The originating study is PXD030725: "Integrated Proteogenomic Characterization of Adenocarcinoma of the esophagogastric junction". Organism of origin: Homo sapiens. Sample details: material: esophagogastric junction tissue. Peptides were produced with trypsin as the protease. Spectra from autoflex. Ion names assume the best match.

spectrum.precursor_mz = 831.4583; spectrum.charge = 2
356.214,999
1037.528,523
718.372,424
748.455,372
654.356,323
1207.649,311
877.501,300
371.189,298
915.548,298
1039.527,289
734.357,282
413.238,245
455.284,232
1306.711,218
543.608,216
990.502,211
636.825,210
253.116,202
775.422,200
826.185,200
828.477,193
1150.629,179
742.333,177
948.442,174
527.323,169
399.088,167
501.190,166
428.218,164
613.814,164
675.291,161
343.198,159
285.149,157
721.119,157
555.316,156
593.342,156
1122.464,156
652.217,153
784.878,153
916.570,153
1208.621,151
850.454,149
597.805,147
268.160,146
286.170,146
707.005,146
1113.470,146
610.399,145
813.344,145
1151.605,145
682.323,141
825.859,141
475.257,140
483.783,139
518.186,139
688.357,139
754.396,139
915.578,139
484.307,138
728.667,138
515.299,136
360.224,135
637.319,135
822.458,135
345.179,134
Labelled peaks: 356.214 -> b3+, 455.284 -> b4+, 484.307 -> y4-H2O+, 718.372 -> y12++, 748.455 -> y6+, 822.458 -> prec-H2O++, 877.501 -> y7+, 1037.528 -> y8+, 1150.629 -> y9+, 1207.649 -> y10+, 1306.711 -> y11+
Likeliest peptide: IIEVGLC(cam)EVFELIK [99%]
Modified residues: carbamidomethylation on C7; Theoretical neutral mass: 1660.9110 Da; Precursor error: -5.4 ppm; Intensity explained: 29%; Bonds covered: 7 of 13; From protein: E3 ubiquitin-protein ligase MYCBP2 (MYCBP2, O75592); Taxon: Homo sapiens; Neutral mass: 1660.902 Da; Order not fixed by the main ion series: V9-K14